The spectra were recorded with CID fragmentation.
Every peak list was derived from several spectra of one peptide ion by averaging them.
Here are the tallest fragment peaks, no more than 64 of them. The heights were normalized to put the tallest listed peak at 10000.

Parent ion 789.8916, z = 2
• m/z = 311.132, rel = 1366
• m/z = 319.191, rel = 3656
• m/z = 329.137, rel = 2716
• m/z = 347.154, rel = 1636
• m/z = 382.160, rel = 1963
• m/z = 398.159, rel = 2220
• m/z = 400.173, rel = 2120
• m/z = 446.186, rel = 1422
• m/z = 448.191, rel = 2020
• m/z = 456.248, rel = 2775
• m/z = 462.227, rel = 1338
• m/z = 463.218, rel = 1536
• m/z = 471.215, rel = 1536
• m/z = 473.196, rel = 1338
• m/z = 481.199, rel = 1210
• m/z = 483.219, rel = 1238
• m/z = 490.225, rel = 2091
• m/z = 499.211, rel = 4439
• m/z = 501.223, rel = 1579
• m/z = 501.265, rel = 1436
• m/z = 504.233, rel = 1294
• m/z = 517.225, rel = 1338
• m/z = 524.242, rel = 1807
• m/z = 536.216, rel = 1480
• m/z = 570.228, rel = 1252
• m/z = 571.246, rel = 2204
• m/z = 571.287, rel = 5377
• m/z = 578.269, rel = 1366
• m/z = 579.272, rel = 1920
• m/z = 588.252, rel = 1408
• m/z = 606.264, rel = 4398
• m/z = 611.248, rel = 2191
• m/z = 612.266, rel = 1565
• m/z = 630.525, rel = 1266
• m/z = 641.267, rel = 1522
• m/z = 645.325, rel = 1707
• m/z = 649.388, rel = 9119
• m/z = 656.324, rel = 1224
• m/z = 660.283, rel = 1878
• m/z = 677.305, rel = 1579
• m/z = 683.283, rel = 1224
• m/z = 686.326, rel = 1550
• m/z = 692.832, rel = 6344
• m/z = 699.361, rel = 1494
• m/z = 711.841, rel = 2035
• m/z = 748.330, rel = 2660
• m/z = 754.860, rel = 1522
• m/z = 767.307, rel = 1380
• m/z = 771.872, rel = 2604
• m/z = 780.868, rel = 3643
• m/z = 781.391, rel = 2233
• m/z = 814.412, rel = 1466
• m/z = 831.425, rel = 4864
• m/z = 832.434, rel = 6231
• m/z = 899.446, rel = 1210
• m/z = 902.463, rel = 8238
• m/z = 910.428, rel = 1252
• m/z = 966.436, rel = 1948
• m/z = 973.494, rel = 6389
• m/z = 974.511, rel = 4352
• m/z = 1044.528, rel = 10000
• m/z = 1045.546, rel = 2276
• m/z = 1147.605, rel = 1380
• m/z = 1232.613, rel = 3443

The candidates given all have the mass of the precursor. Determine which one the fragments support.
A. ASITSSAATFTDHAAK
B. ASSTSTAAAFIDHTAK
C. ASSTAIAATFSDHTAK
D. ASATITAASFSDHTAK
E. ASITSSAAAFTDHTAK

B, which is ASSTSTAAAFIDHTAK.

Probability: 99%
Matched peaks:
- 319.191: y3
- 456.248: y4
- 571.287: y5
- 831.425: y7
- 902.463: y8
- 973.494: y9
- 1044.528: y10
- 1232.613: y12
- 347.154: b4
- 606.264: b7
- 677.305: b8
- 748.330: b9
- 814.412: y7-NH3
- 329.137: b4-H2O
- 517.225: b6-H2O
- 588.252: b7-H2O
- 578.269: a7
- 780.868: precursor-H2O++
- 974.511: y9 isotope
- 1045.546: y10 isotope